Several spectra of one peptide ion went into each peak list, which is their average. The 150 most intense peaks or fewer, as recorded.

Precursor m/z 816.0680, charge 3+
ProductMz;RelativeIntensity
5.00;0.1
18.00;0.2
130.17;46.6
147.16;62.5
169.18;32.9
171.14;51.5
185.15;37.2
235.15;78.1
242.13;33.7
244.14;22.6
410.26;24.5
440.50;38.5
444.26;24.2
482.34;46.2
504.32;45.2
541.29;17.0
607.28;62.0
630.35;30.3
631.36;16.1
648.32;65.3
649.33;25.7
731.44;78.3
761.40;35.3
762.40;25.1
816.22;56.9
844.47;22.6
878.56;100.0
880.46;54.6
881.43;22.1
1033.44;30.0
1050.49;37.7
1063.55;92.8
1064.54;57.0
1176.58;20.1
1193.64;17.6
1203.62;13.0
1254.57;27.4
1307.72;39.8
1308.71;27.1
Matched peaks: {"147.16": "y1 +K", "504.32": "y4 +MLI", "731.44": "y6 +LN", "878.56": "y7 +F", "1063.55": "y9 +GQ", "1307.72": "y11 +DE", "235.15": "b2 +HP", "648.32": "b5 +WNL", "880.46": "b7 +MT", "1254.57": "b11", "242.13": "y2-H2O", "630.35": "b5-H2O", "761.40": "b6-H2O", "1050.49": "b9-H2O", "649.33": "b5 isotope", "881.43": "b7 isotope", "1064.54": "y9 isotope", "1308.71": "y11 isotope"}
Proposed peptides:
- HPWNLMTTSADEGQFLNMLIK | very high
PTMs: none | Molecular formula: C109H168N28O32S2 | Theoretical neutral mass: 2445.1821 Da | Bonds covered: 10 of 20 | Residues the ladder does not order: H1-P2, W3-L5, M6-T7, T8-A10, G13-Q14, L16-N17, M18-I20

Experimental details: Sample from Zea mays. Dissociation method: HCD. Expect fragment mass errors of up to 0.5 m/z.